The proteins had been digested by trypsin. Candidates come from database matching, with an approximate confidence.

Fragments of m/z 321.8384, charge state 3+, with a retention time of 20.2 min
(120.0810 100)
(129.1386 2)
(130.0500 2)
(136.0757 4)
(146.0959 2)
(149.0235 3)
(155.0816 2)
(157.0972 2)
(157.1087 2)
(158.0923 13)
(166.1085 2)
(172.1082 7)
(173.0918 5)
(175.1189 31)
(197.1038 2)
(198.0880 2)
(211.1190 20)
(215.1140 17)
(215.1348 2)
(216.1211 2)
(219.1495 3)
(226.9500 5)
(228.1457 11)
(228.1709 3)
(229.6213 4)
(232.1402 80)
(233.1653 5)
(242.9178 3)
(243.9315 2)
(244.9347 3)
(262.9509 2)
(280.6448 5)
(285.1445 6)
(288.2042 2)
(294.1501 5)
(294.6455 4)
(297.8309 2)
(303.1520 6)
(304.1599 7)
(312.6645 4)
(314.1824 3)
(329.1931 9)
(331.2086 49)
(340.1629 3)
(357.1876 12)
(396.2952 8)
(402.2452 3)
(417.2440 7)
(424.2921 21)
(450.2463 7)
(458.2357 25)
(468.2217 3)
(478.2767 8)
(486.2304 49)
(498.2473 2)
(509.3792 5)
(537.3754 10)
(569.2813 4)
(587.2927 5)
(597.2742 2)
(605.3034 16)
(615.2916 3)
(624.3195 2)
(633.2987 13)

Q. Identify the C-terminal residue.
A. Residue: arginine (R).

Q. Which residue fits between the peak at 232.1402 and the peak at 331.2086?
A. A residue mass of 99.0684, that of valine (V), matches the observed gap of 99.0684.

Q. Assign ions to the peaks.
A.
120.0810 immonium F
232.1402 y2
331.2086 y3
486.2304 b4
175.1189 y1
458.2357 a4
211.1190 b2-17
215.1140 y2-17
605.3034 a5
158.0923 y1-17
633.2987 b5
357.1876 b3
228.1457 b2
329.1931 a3
478.2767 y4
304.1599 y5^2+
314.1824 y3-17
340.1629 b3-17
468.2217 b4-18
615.2916 b5-18
157.1087 y1-18
166.1085 y3^2+
157.0972 int. VG

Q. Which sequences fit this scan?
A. AREEFVGR [0.99]